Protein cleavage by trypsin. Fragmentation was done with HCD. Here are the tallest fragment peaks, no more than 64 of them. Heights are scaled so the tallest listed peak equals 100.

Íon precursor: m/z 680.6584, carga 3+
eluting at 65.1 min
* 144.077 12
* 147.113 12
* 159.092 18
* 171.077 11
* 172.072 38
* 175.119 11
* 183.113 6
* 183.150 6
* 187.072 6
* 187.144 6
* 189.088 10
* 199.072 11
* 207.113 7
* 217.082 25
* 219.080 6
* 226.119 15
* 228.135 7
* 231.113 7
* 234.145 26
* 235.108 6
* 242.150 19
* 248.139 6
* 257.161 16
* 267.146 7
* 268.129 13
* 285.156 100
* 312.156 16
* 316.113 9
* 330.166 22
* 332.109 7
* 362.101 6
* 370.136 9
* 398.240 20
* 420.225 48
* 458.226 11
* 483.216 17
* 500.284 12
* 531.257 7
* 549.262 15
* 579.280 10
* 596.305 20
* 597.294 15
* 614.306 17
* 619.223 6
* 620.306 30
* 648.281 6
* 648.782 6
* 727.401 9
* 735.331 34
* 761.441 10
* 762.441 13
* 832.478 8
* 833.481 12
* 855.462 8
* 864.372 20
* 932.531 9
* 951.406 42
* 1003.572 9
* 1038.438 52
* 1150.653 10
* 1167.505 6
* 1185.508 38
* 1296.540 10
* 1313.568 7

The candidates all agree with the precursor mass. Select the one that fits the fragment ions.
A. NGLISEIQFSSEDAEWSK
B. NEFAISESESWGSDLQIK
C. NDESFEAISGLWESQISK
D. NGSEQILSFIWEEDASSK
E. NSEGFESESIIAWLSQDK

A (NGLISEIQFSSEDAEWSK). The b and y ions that match come to 16 for A, 1 for B, 2 for C, 4 for D and 1 for E.

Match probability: 0.99
Fragment assignments: 144.077 (a2), 147.113 (y1), 159.092 (Imm-W), 172.072 (b2), 187.072 (internal DA), 189.088 (internal SE-CO), 199.072 (internal SE-H2O), 207.113 (internal FS-CO), 217.082 (internal SE), 234.145 (y2), 235.108 (internal FS), 242.150 (internal IQ), 257.161 (a3), 267.146 (b3-H2O), 268.129 (b3-NH3), 285.156 (b3), 312.156 (internal ISE-H2O), 316.113 (internal EDA), 330.166 (internal ISE), 332.109 (internal SED), 398.240 (b4), 420.225 (y3), 458.226 (internal SEIQ), 531.257 (y4-H2O), 549.262 (y4), 596.305 (b6-H2O), 597.294 (b6-NH3), 620.306 (y5), 648.281 (y11-H2O(2+)), 648.782 (y11-H2O(2+) isotope), 727.401 (b7), 735.331 (y6), 855.462 (b8), 864.372 (y7), 951.406 (y8), 1038.438 (y9), 1167.505 (y10-H2O), 1185.508 (y10), 1296.540 (y11-NH3), 1313.568 (y11)